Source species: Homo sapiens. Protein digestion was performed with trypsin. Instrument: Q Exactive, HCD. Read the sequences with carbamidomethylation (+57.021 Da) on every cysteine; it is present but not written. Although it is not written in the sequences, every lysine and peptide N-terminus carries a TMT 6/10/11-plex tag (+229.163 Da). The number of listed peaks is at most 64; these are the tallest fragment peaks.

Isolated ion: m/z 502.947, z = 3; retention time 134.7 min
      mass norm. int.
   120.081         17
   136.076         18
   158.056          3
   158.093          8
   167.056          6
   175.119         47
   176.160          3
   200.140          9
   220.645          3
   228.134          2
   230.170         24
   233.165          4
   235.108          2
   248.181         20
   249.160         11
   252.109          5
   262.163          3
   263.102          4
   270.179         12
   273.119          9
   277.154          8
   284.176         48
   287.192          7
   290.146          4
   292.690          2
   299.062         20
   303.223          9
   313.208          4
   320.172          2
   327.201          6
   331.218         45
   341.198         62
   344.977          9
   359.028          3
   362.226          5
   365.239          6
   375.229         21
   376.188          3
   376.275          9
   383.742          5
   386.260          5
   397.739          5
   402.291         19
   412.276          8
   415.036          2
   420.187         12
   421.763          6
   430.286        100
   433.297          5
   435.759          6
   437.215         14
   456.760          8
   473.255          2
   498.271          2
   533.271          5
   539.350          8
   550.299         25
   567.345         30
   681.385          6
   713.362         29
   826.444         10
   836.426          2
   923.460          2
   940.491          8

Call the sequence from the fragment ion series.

With a charge of 3+, the precursor at m/z 502.947 amounts to 1505.819 Da as a neutral molecule.

From a start of water plus a proton (19.018), the y ions read from the C-terminal end:
y1 175.119: +156.101 = R
y2 290.146: +115.027 = D
y3 437.215: +147.069 = F
y4 550.299: +113.084 = L/I
y5 713.362: +163.063 = Y
y6 826.444: +113.082 = L/I
y7 940.491: +114.047 = N
The gap from the last y ion to the whole peptide (MH+) is 566.34, which corresponds to a gap that this step does not resolve

b series, N-terminal residue first, counted from a proton (1.007):
b1 331.218: +330.211 = T with the terminal +229.16
b2 430.286: +99.068 = V
b3 567.345: +137.059 = H
b4 681.385: +114.040 = N

The match is TVHNLYLFDR (calculated mass 1505.819 Da). The ladders do not distinguish L from I.

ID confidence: 0.99
Peak assignments: 120.081: immonium F, 136.076: immonium Y, 158.093: y1-17, 175.119: y1, 200.140: internal NL-28, 228.134: internal NL, 230.170: cleaved tag, 235.108: internal FD-28, 249.160: internal LY-28, 252.109: internal HN, 263.102: internal FD, 273.119: y2-17, 277.154: internal LY, 284.176: b3^2+, 290.146: y2, 303.223: a1, 331.218: b1, 341.198: b4^2+, 376.188: internal LFD, 397.739: b5^2+, 402.291: a2, 412.276: b2-18, 420.187: y3-17, 430.286: b2, 437.215: y3, 533.271: y4-17, 539.350: a3, 550.299: y4, 567.345: b3, 681.385: b4, 713.362: y5, 826.444: y6, 923.460: y7-17, 940.491: y7